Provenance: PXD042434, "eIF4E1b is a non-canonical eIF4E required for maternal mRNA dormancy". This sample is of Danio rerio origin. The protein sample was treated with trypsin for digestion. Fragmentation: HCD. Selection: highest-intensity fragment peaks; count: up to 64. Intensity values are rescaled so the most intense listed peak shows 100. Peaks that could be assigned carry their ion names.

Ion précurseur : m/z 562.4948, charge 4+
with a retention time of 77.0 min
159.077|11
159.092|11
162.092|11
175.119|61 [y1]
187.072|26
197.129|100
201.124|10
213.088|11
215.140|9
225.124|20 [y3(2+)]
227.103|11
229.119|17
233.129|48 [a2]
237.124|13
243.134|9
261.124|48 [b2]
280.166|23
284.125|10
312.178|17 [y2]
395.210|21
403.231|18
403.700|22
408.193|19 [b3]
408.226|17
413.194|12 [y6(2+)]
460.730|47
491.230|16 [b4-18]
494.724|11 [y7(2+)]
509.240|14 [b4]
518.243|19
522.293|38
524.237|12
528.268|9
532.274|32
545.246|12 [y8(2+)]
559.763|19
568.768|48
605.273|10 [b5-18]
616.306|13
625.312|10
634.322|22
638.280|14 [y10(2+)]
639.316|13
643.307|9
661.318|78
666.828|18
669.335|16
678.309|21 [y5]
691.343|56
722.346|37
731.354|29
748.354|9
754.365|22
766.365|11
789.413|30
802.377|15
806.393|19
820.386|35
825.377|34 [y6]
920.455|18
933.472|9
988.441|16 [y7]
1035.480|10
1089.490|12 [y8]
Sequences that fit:
  (+26)-AYFTNYGEGETYFDNHHR - good
PTMs: an acetaldehyde adduct on the N-terminus | Error: +2.1 ppm | Intensity explained: 27% | Bond coverage: 11 of 17 | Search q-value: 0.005 | Source protein: Zygote arrest protein 1 (zar1, Q7T3T8) | Location: 34-51 | Species: Danio rerio | Measured neutral mass: 2245.950 Da